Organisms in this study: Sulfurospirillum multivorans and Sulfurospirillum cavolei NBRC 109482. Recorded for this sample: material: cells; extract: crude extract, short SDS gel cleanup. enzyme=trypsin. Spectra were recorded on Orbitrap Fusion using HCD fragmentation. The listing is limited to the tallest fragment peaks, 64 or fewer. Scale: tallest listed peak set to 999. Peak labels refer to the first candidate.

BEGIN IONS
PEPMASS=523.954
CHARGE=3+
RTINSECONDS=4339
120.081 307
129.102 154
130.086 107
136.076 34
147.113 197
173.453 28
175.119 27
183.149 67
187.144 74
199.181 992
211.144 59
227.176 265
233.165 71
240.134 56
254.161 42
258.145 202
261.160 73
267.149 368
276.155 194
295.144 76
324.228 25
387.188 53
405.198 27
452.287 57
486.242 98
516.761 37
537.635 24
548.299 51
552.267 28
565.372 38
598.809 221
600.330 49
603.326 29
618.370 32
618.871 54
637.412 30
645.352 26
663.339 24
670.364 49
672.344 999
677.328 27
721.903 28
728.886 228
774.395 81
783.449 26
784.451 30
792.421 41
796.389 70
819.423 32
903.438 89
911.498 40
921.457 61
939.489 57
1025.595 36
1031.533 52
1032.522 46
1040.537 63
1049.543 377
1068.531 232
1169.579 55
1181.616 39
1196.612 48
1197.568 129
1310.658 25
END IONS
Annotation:
147.113: y1
276.155: y2
405.198: y3
552.267: y4
796.389: y6
1049.543: y8
1196.612: y9
598.809: y9^2+
672.344: y10^2+
728.886: y11^2+
227.176: b2
618.370: b5
129.102: y1-18
130.086: y1-17
258.145: y2-18
387.188: y3-18
1031.533: y8-18
1032.522: y8-17
516.761: y8-17^2+
663.339: y10-18^2+
199.181: a2
233.165: int IF-28
254.161: int PR
261.160: int IF
267.149: int FF-28
295.144: int FF
548.299: int FFPR
645.352: int PRPFF
774.395: int PRPFFE
120.081: imm F
Match: IIFFPRPFFEEK - high
Mods: none; Monoisotopic mass: 1568.8391 Da; Share of listed intensity explained: 75%; Taxon: Sulfurospirillum multivorans; Observed mass: 1568.840 Da